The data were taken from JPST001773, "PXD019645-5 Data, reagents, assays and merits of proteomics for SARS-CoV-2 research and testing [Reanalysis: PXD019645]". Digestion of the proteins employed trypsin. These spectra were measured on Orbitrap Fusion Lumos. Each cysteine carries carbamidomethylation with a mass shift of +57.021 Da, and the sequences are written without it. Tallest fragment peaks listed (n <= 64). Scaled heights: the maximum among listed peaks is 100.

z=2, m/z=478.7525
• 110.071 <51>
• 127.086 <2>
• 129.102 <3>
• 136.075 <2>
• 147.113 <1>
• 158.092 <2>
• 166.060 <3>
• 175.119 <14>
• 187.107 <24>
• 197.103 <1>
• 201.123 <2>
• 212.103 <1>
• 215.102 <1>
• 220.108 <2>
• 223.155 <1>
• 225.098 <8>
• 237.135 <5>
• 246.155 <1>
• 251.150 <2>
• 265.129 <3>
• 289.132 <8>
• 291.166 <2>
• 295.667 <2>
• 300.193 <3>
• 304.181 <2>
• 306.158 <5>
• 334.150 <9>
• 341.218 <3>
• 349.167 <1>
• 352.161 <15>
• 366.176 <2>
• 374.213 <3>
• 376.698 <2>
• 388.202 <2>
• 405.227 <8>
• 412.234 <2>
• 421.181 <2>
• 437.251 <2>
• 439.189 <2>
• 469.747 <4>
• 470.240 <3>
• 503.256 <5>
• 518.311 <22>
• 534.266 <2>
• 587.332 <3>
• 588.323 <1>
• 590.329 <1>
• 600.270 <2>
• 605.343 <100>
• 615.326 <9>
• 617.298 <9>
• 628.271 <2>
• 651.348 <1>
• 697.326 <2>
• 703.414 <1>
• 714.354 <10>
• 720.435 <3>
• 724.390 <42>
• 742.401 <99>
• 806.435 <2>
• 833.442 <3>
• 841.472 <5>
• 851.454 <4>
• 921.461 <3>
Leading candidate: DVHSLVMR (prob. 0.99)
Molecular formula: C40H69N13O12S
Calculated monoisotopic mass: 955.4909 Da
Precursor mass error: -0.5 ppm
Matched intensity: 83%
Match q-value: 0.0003
Neutral mass: 955.490 Da
Residues the ladder does not order: none
Peaks accounted for: [(110.071, "Imm-H"), (158.092, "y1-NH3"), (175.119, "y1"), (187.107, "a2"), (197.103, "HS-CO internal"), (201.123, "SL internal"), (215.102, "b2"), (225.098, "HS internal"), (237.135, "VH internal"), (289.132, "y2-NH3"), (300.193, "SLV internal"), (306.158, "y2"), (334.150, "b3-H2O"), (352.161, "b3"), (388.202, "y3-NH3"), (405.227, "y3"), (412.234, "y7-H2O++"), (421.181, "b4-H2O"), (437.251, "VHSL internal"), (439.189, "b4"), (469.747, "p-H2O++"), (470.240, "p-NH3++"), (518.311, "y4"), (534.266, "b5-H2O"), (587.332, "y5-H2O"), (605.343, "y5"), (651.348, "b6"), (724.390, "y6-H2O"), (742.401, "y6"), (841.472, "y7")]